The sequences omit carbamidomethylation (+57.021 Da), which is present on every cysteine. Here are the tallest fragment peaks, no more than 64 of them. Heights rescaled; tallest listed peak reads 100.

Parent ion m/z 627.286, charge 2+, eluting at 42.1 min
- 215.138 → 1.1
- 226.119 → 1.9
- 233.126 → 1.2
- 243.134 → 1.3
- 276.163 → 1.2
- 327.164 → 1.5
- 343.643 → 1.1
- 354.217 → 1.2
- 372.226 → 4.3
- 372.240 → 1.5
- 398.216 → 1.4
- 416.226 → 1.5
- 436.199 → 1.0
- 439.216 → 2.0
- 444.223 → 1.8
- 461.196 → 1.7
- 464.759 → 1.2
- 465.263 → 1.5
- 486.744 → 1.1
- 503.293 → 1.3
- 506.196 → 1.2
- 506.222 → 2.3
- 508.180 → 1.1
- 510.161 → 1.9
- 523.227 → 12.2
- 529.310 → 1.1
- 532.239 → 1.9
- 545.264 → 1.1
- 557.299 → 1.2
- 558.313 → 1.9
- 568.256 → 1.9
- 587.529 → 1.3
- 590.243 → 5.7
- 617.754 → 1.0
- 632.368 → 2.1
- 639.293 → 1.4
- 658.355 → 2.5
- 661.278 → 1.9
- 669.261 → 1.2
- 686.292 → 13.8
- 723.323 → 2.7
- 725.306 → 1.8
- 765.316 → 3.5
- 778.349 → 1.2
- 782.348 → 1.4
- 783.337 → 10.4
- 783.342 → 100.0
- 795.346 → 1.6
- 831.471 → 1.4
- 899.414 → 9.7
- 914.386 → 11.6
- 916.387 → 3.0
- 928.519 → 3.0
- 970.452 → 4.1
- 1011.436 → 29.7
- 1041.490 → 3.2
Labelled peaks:
y2 276.16
y3 436.20
y4 523.23
y5 686.29
y5++ 343.64
y6 783.34
y7 914.39
y8 1011.44
y8++ 506.22
b2 243.13
y4-NH3 506.20
y5-NH3 669.26
a2 215.14
Best match: EIPMPYSCTR
ID confidence: 99%
Explained intensity: 64%
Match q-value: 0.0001
Neutral mass: 1252.557 Da
Residues whose order the peaks leave open: E1-I2, T9-R10

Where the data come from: Proteins were cut into peptides with trypsin. Instrument for these spectra: timsTOF Pro.